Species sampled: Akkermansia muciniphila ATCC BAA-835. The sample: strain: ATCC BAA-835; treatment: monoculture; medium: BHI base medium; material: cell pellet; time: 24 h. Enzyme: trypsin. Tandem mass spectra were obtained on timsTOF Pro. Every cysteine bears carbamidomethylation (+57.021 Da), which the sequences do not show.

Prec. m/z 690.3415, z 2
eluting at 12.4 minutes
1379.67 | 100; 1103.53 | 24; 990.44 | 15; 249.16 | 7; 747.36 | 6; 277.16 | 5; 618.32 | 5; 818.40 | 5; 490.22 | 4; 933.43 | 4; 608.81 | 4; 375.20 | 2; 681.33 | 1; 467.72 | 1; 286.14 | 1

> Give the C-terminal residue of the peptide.
R, arginine.

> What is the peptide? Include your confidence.
YLLGDAEKDAER (confident)

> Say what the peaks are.
y3+	375.20
y4+	490.22
y5+	618.32
y6+	747.36
y7+	818.40
y8+	933.43
y9+	990.44
y10+	1103.53
y11++	608.81
b2+	277.16
a2+	249.16
p-H2O++	681.33
p+	1379.67
LGD internal	286.14